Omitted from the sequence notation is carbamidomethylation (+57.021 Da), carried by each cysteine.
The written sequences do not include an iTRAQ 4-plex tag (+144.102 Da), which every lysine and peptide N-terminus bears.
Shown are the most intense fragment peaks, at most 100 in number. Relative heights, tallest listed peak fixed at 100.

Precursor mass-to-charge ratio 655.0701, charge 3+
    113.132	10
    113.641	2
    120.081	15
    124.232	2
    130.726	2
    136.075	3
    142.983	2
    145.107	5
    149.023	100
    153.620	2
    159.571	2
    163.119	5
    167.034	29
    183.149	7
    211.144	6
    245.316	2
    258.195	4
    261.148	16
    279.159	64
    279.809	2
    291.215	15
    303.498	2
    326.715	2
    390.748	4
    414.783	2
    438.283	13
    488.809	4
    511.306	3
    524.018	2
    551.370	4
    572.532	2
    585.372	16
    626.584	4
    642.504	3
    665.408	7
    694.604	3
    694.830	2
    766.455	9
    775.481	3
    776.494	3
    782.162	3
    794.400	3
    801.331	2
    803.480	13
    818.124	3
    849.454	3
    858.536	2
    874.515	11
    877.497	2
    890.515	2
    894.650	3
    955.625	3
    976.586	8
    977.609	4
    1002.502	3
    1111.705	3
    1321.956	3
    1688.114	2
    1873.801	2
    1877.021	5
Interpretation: LVLDAFALPLTNLFK
Estimated probability: 0.99
Chemical formula: C90[13C]6H155N19[15N]2O22; Explained intensity: 28%; Cleavages seen: 10 of 14; Protein: Exportin-2 (CSE1L, P55060); Residues: 175-189; Precursor neutral mass: 1962.188 Da
Peaks accounted for: {"291.215": "y1", "438.283": "y2", "551.370": "y3", "665.408": "y4", "766.455": "y5", "976.586": "y7", "488.809": "y7++", "258.195": "b1", "585.372": "b4", "803.480": "b6", "874.515": "b7", "775.481": "a6", "120.081": "imm. F", "145.107": "whole tag", "776.494": "a6 M+1"}

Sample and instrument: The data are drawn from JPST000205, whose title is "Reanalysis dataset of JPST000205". The sample material stems from Homo sapiens. Conditions of this sample: strain: HCT116; material: cells; health: colorectal cancer; itraq mix: metastatic clone (116, 117) vs non-metastatic parent clone (114, 115). Enzyme: trypsin. Which instrument? LTQ Orbitrap Velos.